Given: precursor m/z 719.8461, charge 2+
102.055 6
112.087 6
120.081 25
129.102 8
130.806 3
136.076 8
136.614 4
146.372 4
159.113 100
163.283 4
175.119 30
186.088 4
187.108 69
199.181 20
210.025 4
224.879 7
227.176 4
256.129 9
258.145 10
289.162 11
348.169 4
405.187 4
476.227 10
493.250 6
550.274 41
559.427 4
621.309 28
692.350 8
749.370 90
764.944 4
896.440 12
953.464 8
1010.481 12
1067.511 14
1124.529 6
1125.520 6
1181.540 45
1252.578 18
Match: no peptide assigned
Observed mass: 1437.678 Da

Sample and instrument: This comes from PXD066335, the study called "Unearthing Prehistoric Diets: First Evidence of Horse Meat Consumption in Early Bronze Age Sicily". Experimental condition: material: pottery residue (ceramic sherd powder); setting: archaeological site, Early Bronze Age ritual enclosure; time: Early Bronze Age (third millennium BCE); extract: sequential acidic and alkaline SDS extraction, pooled. The peptides result from digestion with trypsin. Spectrometer: Q Exactive Plus. Processing: isotope clusters collapsed and converted to charge 1; other peaks left as measured.